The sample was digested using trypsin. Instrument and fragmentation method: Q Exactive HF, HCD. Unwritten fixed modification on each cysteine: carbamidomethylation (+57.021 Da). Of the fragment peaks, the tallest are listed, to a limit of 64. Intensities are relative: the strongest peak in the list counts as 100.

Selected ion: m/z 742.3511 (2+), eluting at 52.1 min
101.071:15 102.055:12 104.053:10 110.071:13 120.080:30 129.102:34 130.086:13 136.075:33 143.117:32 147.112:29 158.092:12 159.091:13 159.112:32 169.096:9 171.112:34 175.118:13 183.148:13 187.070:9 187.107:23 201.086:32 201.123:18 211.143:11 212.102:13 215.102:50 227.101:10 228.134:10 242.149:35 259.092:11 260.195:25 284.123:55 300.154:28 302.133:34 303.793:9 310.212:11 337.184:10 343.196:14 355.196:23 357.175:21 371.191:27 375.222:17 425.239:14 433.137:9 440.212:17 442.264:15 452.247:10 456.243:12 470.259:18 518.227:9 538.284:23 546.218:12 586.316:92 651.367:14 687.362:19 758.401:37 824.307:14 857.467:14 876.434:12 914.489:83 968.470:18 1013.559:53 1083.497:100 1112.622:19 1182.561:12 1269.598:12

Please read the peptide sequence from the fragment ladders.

Converting the precursor at m/z 742.3511 (2+) to neutral mass gives 1482.688 Da.

In the y series, reading runs from the C-terminus and begins at water plus a proton (19.018):
y1 147.112: +128.094 = K
y2 260.195: +113.083 = L/I
y3 375.222: +115.027 = D
y4 538.284: +163.062 = Y
y5 651.367: +113.083 = L/I
y? 968.470: +317.103 = perhaps M + W (order unknown)
y? 1083.497: +115.027 = possibly D
y? 1182.561: +99.064 = V
y? 1269.598: +87.037 = S
The gap from the last y ion to the whole peptide (MH+) is 214.10, which corresponds to perhaps D + V (order unknown)

b fragments, read from the N-terminus, starting with one proton (1.007):
b2 215.102: +214.095 = perhaps D + V (order unknown)
b3 302.133: +87.031 = S

From these steps alone: [214.095]SV[115.027][317.103]LYDLK. L = Leu or Ile.

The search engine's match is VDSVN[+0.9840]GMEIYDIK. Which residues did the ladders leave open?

- VD: calculated 214.095, observed 214.095
- N[+0.9840]: calculated 115.027, observed 115.027
- GME: calculated 317.105, observed 317.103
Calculated mass 1482.691 Da; observed 1482.688 Da.

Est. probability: 99%
Assignments: 1083.50 (y_9), 284.12 (b_3-H2O), 215.10 (b_2), 129.10 (y_1-H2O), 302.13 (b_3), 136.08 (Imm-Y), 147.11 (y_1), 260.20 (y_2), 187.11 (a_2), 538.28 (y_4), 968.47 (y_8), 375.22 (y_3), 651.37 (y_5), 130.09 (y_1-NH3), 1182.56 (y_10), 102.06 (Imm-E), 1269.60 (y_11), 104.05 (Imm-M), 433.14 (int N[+0.9840]GME)